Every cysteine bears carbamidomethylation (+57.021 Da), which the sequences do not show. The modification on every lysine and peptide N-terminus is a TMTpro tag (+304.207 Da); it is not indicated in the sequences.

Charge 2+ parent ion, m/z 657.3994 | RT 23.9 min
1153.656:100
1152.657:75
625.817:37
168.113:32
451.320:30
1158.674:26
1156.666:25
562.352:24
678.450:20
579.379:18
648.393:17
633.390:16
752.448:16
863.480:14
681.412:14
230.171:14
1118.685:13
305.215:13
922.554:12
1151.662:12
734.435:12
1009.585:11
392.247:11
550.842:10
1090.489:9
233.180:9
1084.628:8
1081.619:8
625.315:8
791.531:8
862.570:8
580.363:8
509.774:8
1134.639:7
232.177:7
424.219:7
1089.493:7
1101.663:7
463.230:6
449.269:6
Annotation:
ion	m/z
whole tag	305.215
b1+	392.247
b2+	449.269
y1+	451.320
b3+	562.352
y2+	580.363
b4+	633.390
precursor-H2O++	648.393
y3+	681.412
b5+	734.435
y4+	752.448
b6+	863.480
y6+	922.554
Candidates, best first:
  SGLATEK (confidence 0.99)
PTMs: only the fixed ones
Monoisotopic mass: 1312.7848 Da
Bond coverage: 6 of 6
From protein: Cytoskeleton-associated protein 5 (Ckap5, A2AGT5)
Protein positions: 505-511
Taxon: Mus musculus
Measured neutral mass: 1312.784 Da
Order taken from the database: none

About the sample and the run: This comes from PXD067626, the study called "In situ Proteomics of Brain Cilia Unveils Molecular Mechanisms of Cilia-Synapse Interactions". The sample material stems from Mus musculus. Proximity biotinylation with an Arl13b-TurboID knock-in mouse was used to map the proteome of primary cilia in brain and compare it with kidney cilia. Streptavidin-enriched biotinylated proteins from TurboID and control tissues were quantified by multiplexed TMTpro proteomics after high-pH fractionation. Conditions of this sample: extract: streptavidin-enriched biotinylated proteins; fraction: fraction 6. Digestion protease: trypsin. Fragmentation = HCD.